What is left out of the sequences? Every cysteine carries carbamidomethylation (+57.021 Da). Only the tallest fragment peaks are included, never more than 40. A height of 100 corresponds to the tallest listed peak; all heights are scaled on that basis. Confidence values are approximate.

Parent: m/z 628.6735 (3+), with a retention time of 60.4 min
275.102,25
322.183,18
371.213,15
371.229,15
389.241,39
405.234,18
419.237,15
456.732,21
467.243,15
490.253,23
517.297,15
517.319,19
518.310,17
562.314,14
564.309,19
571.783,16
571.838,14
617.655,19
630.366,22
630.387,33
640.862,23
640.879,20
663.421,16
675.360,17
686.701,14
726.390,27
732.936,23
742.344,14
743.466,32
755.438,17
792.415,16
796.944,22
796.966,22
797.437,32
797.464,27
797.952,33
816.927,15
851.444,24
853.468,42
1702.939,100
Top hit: YQEALHLGTQLLQELK
Posterior probability: 90%
Close rivals: none
Precursor mass error: -8.8 ppm
Matched intensity: 37%
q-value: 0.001
Measured neutral mass: 1882.999 Da
Labelled peaks:
275.102,25 [b2-NH3]
322.183,18 [unknown]
371.213,15 [unknown]
371.229,15 [y3-H2O]
389.241,39 [y3]
405.234,18 [unknown]
419.237,15 [unknown]
456.732,21 [b8^2]
467.243,15 [unknown]
490.253,23 [unknown]
517.297,15 [y4]
517.319,19 [unknown]
518.310,17 [unknown]
562.314,14 [unknown]
564.309,19 [unknown]
571.783,16 [unknown]
571.838,14 [y10^2]
617.655,19 [unknown]
630.366,22 [unknown]
630.387,33 [y5]
640.862,23 [unknown]
640.879,20 [unknown]
663.421,16 [unknown]
675.360,17 [b12-H2O^2]
686.701,14 [unknown]
726.390,27 [unknown]
732.936,23 [unknown]
742.344,14 [b6]
743.466,32 [y6]
755.438,17 [unknown]
792.415,16 [unknown]
796.944,22 [y14^2]
796.966,22 [unknown]
797.437,32 [unknown]
797.464,27 [unknown]
797.952,33 [unknown]
816.927,15 [unknown]
851.444,24 [unknown]
853.468,42 [unknown]
1702.939,100 [y15-H2O]

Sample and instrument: Digestion of the proteins employed trypsin. Mass spectrometer used: timsTOF Pro.